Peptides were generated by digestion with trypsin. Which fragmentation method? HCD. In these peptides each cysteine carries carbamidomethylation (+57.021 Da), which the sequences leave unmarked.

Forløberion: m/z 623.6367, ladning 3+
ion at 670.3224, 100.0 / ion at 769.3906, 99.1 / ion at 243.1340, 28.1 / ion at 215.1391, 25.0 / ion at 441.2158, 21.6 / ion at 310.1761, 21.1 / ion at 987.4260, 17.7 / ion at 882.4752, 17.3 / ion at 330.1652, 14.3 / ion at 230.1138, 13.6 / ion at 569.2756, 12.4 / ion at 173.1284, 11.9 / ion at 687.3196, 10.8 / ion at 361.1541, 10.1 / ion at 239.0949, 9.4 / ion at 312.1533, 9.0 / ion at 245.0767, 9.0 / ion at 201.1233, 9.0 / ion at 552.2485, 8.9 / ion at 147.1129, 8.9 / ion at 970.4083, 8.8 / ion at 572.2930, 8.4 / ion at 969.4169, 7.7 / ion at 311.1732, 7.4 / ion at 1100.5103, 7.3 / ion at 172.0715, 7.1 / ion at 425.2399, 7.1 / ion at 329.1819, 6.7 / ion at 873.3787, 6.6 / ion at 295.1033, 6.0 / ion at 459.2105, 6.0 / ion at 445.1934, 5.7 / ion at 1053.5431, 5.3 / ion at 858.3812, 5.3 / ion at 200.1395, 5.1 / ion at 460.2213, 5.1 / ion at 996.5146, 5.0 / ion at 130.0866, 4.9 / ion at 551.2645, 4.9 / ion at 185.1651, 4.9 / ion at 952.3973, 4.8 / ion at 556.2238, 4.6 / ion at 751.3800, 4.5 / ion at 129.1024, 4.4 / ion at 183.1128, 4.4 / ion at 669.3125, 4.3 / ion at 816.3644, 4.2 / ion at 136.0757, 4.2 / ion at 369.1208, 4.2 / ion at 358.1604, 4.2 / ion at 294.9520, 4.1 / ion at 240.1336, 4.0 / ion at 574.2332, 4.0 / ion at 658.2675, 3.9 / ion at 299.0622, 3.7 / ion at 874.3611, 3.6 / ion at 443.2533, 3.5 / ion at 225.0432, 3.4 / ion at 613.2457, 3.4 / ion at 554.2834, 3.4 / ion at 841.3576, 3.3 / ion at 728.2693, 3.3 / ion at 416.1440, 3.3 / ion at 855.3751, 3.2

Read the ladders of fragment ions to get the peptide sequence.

Neutral precursor mass: 1867.888 Da, from m/z 623.6367 at charge 3+.

Reading from the C-terminal end, the y series starts at water plus a proton (19.018):
y1 147.1129: +128.0951 = K
y2 310.1761: +163.0632 = Y
y3 441.2158: +131.0397 = M
y4 569.2756: +128.0598 = Q
y5 670.3224: +101.0468 = T
y6 769.3906: +99.0682 = V
y7 882.4752: +113.0846 = L/I
y8 996.5146: +114.0394 = N
y9 1053.5431: +57.0285 = G
What remains between the final y ion and the whole peptide (MH+)? 815.35 = a gap, left open

b ladder as read from the N-terminus, with a proton (1.007) as the base:
b2 243.1340: +242.1267 = maybe E + L/I, or K + N; order not shown
b3 330.1652: +87.0312 = S
b4 443.2533: +113.0881 = L/I
b5 572.2930: +129.0397 = E
b6 687.3196: +115.0266 = D
b7 816.3644: +129.0448 = E
b8 873.3787: +57.0143 = G
b9 987.4260: +114.0473 = N
b10 1100.5103: +113.0843 = L/I

These singly charged ions give only part of the sequence: {242.1267}SLEDEGNLVTQMYK. Any L could be I.

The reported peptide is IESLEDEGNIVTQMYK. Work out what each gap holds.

IE weighs 242.127, for the gap of 242.1267.
The whole peptide comes to 1867.887 Da, against 1867.888 measured.

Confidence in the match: very high, 99%
Peak identities: 670.3224 -> y5 | 769.3906 -> y6 | 243.1340 -> b2 | 215.1391 -> a2 | 441.2158 -> y3 | 310.1761 -> y2 | 987.4260 -> b9 | 882.4752 -> y7 | 330.1652 -> b3 | 230.1138 -> int. TQ | 569.2756 -> y4 | 173.1284 -> int. SL-CO | 687.3196 -> b6 | 361.1541 -> int. TQM | 312.1533 -> b3-H2O | 245.0767 -> int. ED | 201.1233 -> int. SL | 552.2485 -> y4-NH3 | 147.1129 -> y1 | 970.4083 -> b9-NH3 | 572.2930 -> b5 | 969.4169 -> b9-H2O | 311.1732 -> int. VTQ-H2O | 1100.5103 -> b10 | 172.0715 -> int. GN | 425.2399 -> b4-H2O | 329.1819 -> int. VTQ | 873.3787 -> b8 | 459.2105 -> int. ESLE | 445.1934 -> int. SLED | 1053.5431 -> y9 | 460.2213 -> int. VTQM | 996.5146 -> y8 | 130.0866 -> y1-NH3 | 551.2645 -> y4-H2O | 751.3800 -> y6-H2O | 129.1024 -> y1-H2O | 183.1128 -> int. SL-H2O | 669.3125 -> b6-H2O | 816.3644 -> b7 | 136.0757 -> immonium Y | 358.1604 -> int. LED | 443.2533 -> b4 | 554.2834 -> b5-H2O | 416.1440 -> int. DEGN | 855.3751 -> b8-H2O